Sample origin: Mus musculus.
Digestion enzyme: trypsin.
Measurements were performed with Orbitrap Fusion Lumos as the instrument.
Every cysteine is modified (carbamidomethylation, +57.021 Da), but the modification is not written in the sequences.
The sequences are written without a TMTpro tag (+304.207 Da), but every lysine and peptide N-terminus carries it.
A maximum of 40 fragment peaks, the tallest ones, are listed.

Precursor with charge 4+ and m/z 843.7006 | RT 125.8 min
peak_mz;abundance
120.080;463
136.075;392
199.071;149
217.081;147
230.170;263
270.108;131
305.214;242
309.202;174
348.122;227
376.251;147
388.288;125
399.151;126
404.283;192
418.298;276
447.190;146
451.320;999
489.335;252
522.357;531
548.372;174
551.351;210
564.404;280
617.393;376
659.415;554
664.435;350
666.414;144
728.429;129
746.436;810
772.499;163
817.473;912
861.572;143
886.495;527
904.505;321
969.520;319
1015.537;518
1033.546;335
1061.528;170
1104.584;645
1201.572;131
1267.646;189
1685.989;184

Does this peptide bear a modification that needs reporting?
None to report.

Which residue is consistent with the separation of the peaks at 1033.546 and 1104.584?
For a gap of 71.038, the match is alanine (A), with residue mass 71.037.

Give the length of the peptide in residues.
A total of 25 residues.

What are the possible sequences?
ALQEASEAYLVGLFEDTNLCAIHAK
ID confidence: near certain
Other candidates: none close

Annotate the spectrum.
451.32 y(1), 817.47 b(5), 746.44 b(4), 1104.58 b(8), 659.42 y(3), 522.36 y(2), 886.50 b(6)-H2O, 1015.54 b(7)-H2O, 120.08 immonium F, 136.08 immonium Y, 617.39 b(3), 1033.55 b(7), 904.51 b(6), 489.34 b(2), 305.21 tag ion, 1267.65 b(9), 772.50 y(4), 199.07 internal SE-H2O, 217.08 internal SE, 376.25 b(1), 728.43 b(4)-H2O

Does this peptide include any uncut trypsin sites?
None were missed.

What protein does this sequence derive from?
Histone H3.3 (H3-3a, P84244), residues 92 to 116 (other genes whose proteins hold it: 5).

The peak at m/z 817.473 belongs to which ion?
That's b(5) at m/z 817.473, in other words the first 5 residues (ALQEA), charge 1+.